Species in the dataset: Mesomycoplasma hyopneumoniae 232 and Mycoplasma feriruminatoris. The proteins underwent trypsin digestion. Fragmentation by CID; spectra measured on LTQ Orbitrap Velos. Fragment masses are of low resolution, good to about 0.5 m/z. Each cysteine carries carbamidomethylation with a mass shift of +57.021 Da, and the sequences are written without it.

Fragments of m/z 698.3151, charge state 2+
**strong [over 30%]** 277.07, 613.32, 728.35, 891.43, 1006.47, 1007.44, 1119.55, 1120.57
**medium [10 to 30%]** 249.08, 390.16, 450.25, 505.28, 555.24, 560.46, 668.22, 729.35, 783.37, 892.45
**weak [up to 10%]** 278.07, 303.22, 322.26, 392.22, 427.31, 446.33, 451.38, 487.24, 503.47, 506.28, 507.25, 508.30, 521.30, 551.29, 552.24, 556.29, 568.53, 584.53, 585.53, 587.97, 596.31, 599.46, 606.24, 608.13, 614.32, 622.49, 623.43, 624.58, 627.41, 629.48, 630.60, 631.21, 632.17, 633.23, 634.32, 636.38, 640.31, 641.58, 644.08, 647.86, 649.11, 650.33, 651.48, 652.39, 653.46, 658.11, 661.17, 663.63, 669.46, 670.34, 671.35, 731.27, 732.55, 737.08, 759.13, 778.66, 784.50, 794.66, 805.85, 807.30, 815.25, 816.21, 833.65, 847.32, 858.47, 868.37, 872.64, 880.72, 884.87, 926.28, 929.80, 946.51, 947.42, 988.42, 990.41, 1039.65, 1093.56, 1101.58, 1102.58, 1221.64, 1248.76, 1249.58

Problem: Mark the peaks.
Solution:
303.22	y2
450.25	y3
613.32	y4
728.35	y5
891.43	y6
1006.47	y7
1119.55	y8
560.46	y8 2+
277.07	b2
390.16	b3
505.28	b4
668.22	b5
783.37	b6
946.51	b7
1093.56	b8
1221.64	b9
596.31	y4-NH3
988.42	y7-H2O
1101.58	y8-H2O
487.24	b4-H2O
650.33	b5-H2O
249.08	a2
640.31	a5
451.38	y3 M+1
506.28	b4 M+1
614.32	y4 M+1
729.35	y5 M+1
784.50	b6 M+1
892.45	y6 M+1
947.42	b7 M+1
1007.44	y7 M+1
1120.57	y8 M+1

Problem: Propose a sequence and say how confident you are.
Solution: FEIDYDYFQR
Assignment confidence: 99%

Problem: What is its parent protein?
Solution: Methionine--tRNA ligase (metG, Q600P5, Mesomycoplasma hyopneumoniae), residues 92 to 101.